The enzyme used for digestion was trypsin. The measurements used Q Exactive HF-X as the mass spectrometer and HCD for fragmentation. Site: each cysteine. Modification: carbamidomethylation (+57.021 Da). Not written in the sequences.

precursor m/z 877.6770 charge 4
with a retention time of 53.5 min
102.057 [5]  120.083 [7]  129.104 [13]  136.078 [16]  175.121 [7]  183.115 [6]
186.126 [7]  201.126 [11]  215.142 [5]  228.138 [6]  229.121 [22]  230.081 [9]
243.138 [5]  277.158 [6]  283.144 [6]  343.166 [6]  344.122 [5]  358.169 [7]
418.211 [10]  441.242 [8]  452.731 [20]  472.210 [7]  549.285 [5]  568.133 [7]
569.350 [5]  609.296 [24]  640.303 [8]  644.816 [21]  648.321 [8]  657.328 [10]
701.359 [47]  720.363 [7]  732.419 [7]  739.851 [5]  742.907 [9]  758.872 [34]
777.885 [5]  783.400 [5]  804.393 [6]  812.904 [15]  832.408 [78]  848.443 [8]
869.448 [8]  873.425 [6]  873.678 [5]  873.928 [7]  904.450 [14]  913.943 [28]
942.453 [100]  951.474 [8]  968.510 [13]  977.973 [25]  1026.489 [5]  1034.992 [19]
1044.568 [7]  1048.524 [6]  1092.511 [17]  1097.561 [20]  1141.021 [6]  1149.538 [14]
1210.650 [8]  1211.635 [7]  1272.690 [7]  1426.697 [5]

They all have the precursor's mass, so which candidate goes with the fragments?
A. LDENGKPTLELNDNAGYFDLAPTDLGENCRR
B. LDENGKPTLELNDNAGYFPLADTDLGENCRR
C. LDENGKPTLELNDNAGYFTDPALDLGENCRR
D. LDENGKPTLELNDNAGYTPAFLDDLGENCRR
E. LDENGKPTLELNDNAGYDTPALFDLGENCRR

(A)

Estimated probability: 0.99
Explained peaks:
175.121 y1 +R
904.450 y7
452.731 y7(2+)
609.296 y10(2+) +PTD
644.816 y11(2+) +A
701.359 y12(2+) +L
758.872 y13(2+) +D
832.408 y14(2+) +F
913.943 y15(2+) +Y
942.453 y16(2+) +G
977.973 y17(2+) +A
1034.992 y18(2+) +N
1092.511 y19(2+) +D
1149.538 y20(2+) +N
229.121 b2 +LD
358.169 b3 +E
472.210 b4 +N
657.328 b6 +GK
968.510 b9 +PTL
1097.561 b10 +E
549.285 b10(2+)
1210.650 b11 +L
720.363 b13(2+) +ND
812.904 b15(2+) +NA
1026.489 y18-NH3(2+)
1141.021 y20-NH3(2+)
640.303 b6-NH3
804.393 b15-NH3(2+)
201.126 a2
873.425 precursor-NH3(4+)
186.126 int. GK
215.142 int. TL
228.138 int. LN
230.081 int. ND
243.138 int. LE
343.166 int. LND
344.122 int. NDN
441.242 int. PTLE
102.057 E immonium
120.083 F immonium
136.078 Y immonium
873.678 precursor-NH3(4+)+i
873.928 precursor-NH3(4+)+2i